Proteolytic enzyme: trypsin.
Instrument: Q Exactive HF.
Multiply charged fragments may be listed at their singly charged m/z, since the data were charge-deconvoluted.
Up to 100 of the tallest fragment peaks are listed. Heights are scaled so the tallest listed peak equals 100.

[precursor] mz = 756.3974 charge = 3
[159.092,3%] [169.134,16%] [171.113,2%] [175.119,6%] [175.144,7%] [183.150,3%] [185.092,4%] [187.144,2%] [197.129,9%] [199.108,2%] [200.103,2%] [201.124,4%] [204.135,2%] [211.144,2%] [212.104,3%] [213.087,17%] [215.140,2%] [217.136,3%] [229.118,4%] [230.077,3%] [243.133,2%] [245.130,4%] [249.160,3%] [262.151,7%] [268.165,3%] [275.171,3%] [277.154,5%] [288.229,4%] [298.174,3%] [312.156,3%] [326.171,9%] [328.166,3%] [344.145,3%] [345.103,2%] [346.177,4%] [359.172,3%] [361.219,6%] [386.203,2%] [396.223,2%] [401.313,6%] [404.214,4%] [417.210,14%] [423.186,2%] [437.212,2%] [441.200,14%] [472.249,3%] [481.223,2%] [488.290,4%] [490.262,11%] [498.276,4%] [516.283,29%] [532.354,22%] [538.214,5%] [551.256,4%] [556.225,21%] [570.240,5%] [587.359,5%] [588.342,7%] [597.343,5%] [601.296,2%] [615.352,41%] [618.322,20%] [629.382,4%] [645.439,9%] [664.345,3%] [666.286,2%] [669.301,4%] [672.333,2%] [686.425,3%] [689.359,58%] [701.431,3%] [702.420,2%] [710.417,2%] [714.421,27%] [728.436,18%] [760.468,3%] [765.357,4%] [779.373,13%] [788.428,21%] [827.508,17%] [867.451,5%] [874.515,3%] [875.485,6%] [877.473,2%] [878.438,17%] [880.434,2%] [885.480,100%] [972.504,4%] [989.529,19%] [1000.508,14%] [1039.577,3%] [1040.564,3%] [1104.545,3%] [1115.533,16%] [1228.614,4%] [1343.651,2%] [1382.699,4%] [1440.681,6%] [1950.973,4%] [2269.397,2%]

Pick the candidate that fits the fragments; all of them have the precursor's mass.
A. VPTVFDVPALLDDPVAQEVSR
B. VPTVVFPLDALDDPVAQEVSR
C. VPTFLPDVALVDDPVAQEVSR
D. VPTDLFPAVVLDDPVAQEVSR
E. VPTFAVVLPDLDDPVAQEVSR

Choice E, VPTFAVVLPDLDDPVAQEVSR. Matched b and y ions by option: 15 for A, 15 for B, 14 for C, 16 for D and 20 for E.

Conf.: good
What each peak is: y8 = 885.480, y6 = 689.359, b6 = 615.352, b5 = 516.283, b7 = 714.421, internal-PDLDD = 556.225, y7 = 788.428, y5 = 618.322, b8 = 827.508, internal-PD = 213.087, a2 = 169.134, y10 = 1115.533, internal-PDLD = 441.200, y9 = 1000.508, y4 = 490.262, internal-LPD = 326.171, b2 = 197.129, y2 = 262.151, y3 = 361.219, y1 = 175.119, b6-H2O = 597.343, y16-H2O++ = 867.451, a6 = 587.359, b5-H2O = 498.276, internal-PTF = 346.177, internal-PD-CO = 185.092, internal-DL = 229.118, a5 = 488.290, internal-DL-CO = 201.124, y11 = 1228.614, a7 = 686.425, y4-H2O = 472.249, b10 = 1039.577, internal-PTF-H2O = 328.166, b3 = 298.174, internal-PVA = 268.165, internal-LP-CO = 183.150, internal-DLD = 344.145, internal-DPV = 312.156, y7-NH3++ = 386.203, y12++ = 672.333, internal-PVAQ = 396.223, internal-AV = 171.113, internal-LP = 211.144, y5-NH3 = 601.296, internal-PT = 199.108, y12 = 1343.651, internal-AQ = 200.103